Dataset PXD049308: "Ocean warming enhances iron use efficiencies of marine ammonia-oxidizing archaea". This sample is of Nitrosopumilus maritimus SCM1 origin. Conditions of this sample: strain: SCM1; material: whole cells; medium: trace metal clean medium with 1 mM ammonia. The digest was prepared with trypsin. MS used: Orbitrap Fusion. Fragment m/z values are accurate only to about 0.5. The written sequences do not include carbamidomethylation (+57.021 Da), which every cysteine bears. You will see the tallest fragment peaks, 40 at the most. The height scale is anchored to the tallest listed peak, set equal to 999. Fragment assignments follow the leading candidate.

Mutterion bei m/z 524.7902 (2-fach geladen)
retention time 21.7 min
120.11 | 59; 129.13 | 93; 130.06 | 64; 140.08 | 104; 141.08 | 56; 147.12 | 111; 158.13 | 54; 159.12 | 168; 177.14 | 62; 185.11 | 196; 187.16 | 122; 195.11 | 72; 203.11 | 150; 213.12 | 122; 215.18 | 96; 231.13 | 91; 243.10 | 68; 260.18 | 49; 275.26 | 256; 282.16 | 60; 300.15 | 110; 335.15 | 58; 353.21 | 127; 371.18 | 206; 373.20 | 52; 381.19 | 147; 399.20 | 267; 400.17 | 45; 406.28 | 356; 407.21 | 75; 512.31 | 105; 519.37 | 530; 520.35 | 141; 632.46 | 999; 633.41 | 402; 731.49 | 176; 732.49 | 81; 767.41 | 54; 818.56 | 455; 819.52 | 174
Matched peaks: {"y1-H2O+": 129.13, "y1+": 147.12, "a2+": 203.11, "b2-H2O+": 213.12, "b2+": 231.13, "y5++": 260.18, "y3+": 275.26, "b3-H2O+": 300.15, "b4-H2O+": 399.20, "b4-H2O+ iso1": 400.17, "y4+": 406.28, "y4+ iso1": 407.21, "b5-H2O+": 512.31, "y5+": 519.37, "y5+ iso1": 520.35, "y6+": 632.46, "y6+ iso1": 633.41, "y7+": 731.49, "y7+ iso1": 732.49, "y8+": 818.56, "y8+ iso1": 819.52}
Matches:
  ETSVLLMGAK [secure]
Modifications: none
Chemical formula: C45H81N11O15S
Precursor mass error: +2.3 ppm
Share of listed intensity explained: 72%
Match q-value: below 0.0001
From protein: Adenosylhomocysteinase (Nmar_0964, A9A2E9)
Location: 55-64
Residues the ladder does not order: E1-T2, G8-A9